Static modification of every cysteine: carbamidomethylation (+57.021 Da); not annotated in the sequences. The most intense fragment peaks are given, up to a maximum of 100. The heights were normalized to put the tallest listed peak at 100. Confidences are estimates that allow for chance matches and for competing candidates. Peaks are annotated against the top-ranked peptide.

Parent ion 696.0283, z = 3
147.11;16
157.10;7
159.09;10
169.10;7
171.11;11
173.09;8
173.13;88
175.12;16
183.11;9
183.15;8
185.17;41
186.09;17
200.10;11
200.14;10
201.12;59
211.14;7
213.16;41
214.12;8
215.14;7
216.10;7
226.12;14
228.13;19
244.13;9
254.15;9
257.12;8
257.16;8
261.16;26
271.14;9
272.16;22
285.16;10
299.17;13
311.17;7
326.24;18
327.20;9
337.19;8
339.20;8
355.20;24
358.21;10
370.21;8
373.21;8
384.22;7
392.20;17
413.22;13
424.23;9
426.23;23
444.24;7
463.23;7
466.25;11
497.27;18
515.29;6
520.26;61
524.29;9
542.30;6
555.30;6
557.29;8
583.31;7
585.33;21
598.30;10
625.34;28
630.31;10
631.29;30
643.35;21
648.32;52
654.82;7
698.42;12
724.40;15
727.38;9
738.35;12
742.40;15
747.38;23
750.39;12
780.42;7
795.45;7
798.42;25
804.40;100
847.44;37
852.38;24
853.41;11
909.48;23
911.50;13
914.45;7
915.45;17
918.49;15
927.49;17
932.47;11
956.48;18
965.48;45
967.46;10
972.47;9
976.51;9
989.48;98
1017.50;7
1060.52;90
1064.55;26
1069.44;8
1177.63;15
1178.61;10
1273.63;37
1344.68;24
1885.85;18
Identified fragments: [(147.11, "y1"), (261.16, "y2"), (392.20, "y3"), (463.23, "y4"), (520.26, "y5"), (648.32, "y6"), (747.38, "y7"), (804.40, "y8"), (932.47, "y9"), (989.48, "y10"), (1060.52, "y11"), (1273.63, "y14"), (1344.68, "y15"), (201.12, "b2"), (272.16, "b3"), (373.21, "b4"), (444.24, "b5"), (515.29, "b6"), (643.35, "b8"), (927.49, "b12"), (244.13, "y2-17"), (631.29, "y6-17"), (915.45, "y9-17"), (183.11, "b2-18"), (254.15, "b3-18"), (355.20, "b4-18"), (426.23, "b5-18"), (497.27, "b6-18"), (625.34, "b8-18"), (724.40, "b9-18"), (909.48, "b12-18"), (173.13, "a2"), (157.10, "int(GV)"), (171.11, "int(AV)"), (173.09, "int(AT)"), (186.09, "int(GQ)"), (200.10, "int(AAG)"), (200.14, "int(VQ-28)"), (214.12, "int(GGV)"), (228.13, "int(VQ)"), (257.12, "int(AGQ)"), (271.14, "int(AAGA)"), (285.16, "int(QGV)"), (299.17, "int(AGAV)"), (413.22, "int(QGVQ)")]
Shortlist:
- SLATAAGAVAGGVAGQGVQGAMNK (confident, 99%)
Mass error: -0.3 ppm; Intensity explained: 61%; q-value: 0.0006; Observed mass: 2085.063 Da; Residues whose order the peaks leave open: S1-L2, G7-A8

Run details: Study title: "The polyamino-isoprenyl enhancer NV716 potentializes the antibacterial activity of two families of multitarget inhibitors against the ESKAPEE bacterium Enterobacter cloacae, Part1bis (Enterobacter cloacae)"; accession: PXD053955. The sample under study is from Enterobacter cloacae. Recorded for this sample: strain: ATCC 23355; material: cell lysate; extract: streptavidin enrichment of click-labelled proteins. Proteins were proteolysed with trypsin. Tandem mass spectra were obtained on Q Exactive Plus. Note that fragments of known charge are reported as if singly charged.